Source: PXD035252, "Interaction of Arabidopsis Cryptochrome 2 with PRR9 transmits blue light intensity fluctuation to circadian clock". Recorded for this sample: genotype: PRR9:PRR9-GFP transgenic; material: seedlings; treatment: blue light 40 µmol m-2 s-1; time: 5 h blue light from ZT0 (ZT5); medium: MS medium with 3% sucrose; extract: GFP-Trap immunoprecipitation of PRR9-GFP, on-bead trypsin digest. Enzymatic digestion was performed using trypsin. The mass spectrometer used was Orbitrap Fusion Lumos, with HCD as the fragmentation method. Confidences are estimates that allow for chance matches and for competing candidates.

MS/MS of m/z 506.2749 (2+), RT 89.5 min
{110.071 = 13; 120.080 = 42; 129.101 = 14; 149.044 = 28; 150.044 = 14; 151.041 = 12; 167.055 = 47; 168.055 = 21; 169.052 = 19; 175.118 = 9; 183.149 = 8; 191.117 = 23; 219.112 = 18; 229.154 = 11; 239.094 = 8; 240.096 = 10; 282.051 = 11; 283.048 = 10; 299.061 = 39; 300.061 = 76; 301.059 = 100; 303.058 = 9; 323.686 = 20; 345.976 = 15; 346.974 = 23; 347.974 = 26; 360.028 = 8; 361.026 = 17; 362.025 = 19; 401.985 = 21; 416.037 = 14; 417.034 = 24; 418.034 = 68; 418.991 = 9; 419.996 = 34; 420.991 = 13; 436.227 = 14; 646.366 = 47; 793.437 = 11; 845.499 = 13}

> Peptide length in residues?
It has 8 residues.

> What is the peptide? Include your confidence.
AFFPIFNR, fairly confident, 95%

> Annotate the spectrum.
y1 +R at 175.118, y3 +FN at 436.227, y5 +PI at 646.366, y5++ at 323.686, y6 +F at 793.437, b2 +AF at 219.112, a2 at 191.117, immonium F at 120.080

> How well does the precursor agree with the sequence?
The theoretical value, m/z 506.2742, yields a relative error of +1.4 ppm.

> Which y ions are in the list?
y1, y3, y5 and y6.